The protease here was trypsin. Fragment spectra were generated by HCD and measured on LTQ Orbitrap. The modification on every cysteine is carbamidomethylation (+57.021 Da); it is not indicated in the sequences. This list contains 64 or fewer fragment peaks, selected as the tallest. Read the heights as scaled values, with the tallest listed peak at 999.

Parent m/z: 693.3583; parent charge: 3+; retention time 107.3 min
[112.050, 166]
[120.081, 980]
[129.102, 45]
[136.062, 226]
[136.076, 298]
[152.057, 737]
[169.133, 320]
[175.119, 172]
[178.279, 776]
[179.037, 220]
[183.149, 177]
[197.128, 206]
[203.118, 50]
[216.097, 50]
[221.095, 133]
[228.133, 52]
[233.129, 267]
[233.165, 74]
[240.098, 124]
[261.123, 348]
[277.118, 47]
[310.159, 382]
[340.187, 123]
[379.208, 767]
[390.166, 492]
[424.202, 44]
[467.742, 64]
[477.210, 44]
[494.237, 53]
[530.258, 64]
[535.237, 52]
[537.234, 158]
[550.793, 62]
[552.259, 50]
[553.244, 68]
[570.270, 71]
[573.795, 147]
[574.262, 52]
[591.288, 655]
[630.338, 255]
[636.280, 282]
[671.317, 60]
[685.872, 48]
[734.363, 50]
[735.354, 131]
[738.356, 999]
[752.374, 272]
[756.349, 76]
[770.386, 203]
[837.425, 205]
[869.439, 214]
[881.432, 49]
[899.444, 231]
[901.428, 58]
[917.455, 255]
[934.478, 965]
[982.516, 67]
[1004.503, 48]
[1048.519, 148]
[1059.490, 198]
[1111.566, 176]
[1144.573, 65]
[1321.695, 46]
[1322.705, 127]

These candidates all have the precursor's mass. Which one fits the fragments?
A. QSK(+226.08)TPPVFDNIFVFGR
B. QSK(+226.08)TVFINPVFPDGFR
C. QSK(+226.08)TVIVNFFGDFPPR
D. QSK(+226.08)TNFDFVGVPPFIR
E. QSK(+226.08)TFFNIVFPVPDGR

B: QSK(+226.08)TVFINPVFPDGFR.

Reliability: highly likely, 90%
Fragment matches:
ion	m/z
imm F	120.081
int PV-CO	169.133
y1+	175.119
int PV	197.128
b2+	216.097
int IN	228.133
y3+	379.208
y8++	467.742
y4-NH3+	477.210
y4+	494.237
b3-H2O+	552.259
b3-NH3+	553.244
b3+	570.270
y5-NH3+	574.262
y5+	591.288
b4+	671.317
y6+	738.356
b5-H2O+	752.374
b5+	770.386
y7+	837.425
b6-H2O+	899.444
b6+	917.455
y8+	934.478
y9+	1048.519
b8+	1144.573